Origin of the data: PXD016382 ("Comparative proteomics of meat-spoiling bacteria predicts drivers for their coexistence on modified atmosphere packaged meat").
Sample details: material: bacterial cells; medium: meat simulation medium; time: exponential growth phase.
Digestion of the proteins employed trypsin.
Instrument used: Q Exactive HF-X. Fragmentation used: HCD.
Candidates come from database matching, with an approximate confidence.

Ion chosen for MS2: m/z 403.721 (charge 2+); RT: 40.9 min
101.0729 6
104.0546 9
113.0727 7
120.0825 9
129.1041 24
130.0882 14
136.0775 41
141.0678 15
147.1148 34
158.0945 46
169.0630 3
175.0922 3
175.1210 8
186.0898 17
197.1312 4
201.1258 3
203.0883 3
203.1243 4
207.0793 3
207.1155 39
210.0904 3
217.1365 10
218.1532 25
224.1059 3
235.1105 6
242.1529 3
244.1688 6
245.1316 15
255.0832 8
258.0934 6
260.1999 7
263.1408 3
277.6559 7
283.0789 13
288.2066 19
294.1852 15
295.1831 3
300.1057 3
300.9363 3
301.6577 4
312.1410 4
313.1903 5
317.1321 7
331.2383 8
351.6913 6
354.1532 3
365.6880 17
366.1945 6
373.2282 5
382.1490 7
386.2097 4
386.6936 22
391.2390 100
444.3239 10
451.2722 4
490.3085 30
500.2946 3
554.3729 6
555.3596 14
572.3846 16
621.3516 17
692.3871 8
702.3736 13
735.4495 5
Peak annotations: 147.1148 y1 +K, 294.1852 y2 +F, 391.2390 y3 +P, 490.3085 y4 +V, 621.3516 y5 +M, 692.3871 y6 +A, 186.0898 b2 +NA, 317.1321 b3 +M, 129.1041 y1-H2O, 130.0882 y1-NH3, 373.2282 y3-H2O, 169.0630 b2-NH3, 300.1057 b3-NH3, 158.0945 a2, 175.0922 internal AM-CO, 197.1312 internal VP, 203.0883 internal AM, 217.1365 internal PF-CO, 245.1316 internal PF, 104.0546 M immonium, 120.0825 F immonium
Proposed sequence: NAMVPFK - firm, 99%
Mods: none | Elemental formula: C37H59N9O9S | Calculated mass: 805.4156 Da | Intensity explained: 49% | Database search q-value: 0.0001 | Protein match: Peptide chain release factor 3 (prfC, A0A9Q3XU33) | Residues: 186-192 | Taxon: Leuconostoc gasicomitatum | Observed mass: 805.427 Da
Probable second peptide in the scan: AYQLALK/2 at m/z 403.75, with 235.1105 b2, 260.1999 y2, 331.2383 y3, 444.3239 y4, 572.3846 y5, 735.4495 y6